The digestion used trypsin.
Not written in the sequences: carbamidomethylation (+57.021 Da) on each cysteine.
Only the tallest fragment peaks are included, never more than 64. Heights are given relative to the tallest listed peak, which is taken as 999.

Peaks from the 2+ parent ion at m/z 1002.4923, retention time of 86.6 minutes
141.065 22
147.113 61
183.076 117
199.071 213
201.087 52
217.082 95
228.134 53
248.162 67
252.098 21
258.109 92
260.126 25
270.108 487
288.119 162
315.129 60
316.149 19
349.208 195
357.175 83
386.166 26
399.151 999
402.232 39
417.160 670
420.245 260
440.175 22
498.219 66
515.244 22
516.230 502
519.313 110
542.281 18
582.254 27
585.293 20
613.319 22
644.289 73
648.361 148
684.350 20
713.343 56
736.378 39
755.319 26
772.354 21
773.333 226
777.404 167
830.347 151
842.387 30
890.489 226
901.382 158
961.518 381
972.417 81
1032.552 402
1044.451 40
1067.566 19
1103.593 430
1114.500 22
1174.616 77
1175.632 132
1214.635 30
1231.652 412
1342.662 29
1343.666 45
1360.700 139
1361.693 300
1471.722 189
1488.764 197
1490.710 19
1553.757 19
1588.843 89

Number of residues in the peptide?
20 amino acid residues.

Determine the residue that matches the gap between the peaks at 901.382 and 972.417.
The interval measures 71.035 and matches alanine (A), residue mass 71.037.

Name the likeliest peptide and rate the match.
[Acetyl]-SASEVQEGAAAALEEVATTK - confident

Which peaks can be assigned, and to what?
y1 (147.11) | y2 (248.16) | y3 (349.21) | y4 (420.25) | y5 (519.31) | y6 (648.36) | y7 (777.40) | y8 (890.49) | y9 (961.52) | y10 (1032.55) | y11 (1103.59) | y12 (1174.62) | y13 (1231.65) | y14 (1360.70) | y15 (1488.76) | b2 (201.09) | b3 (288.12) | b4 (417.16) | b5 (516.23) | b6 (644.29) | b7 (773.33) | b8 (830.35) | b9 (901.38) | b10 (972.42) | b12 (1114.50) | y4-H2O (402.23) | y13-NH3 (1214.64) | y14-NH3 (1343.67) | y15-NH3 (1471.72) | y15-NH3^2 (736.38) | b2-H2O (183.08) | b3-H2O (270.11) | b4-H2O (399.15) | b5-H2O (498.22) | b7-H2O (755.32) | a3 (260.13) | int(SE-H2O) (199.07) | int(SE) (217.08) | int(VQ) (228.13) | int(QE) (258.11) | int(QEG) (315.13) | int(SEV) (316.15) | int(EVQ) (357.18) | int(QEGA) (386.17)

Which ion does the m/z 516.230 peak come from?
m/z 516.230 is assigned as b5, that is, the first 5 residues (SASEV), charge 1+.

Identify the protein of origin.
GTPase-activating protein GYP5 (SMACR_06265, A0A8S8ZK03), residues 2 to 21.

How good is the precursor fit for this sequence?
With a calculated m/z of 1002.4920, the error comes to +0.3 ppm.

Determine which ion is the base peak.
The peak at m/z 399.151 is the ion b4-H2O, which here means the first 4 residues (SASE), charge 1+ after loss of water.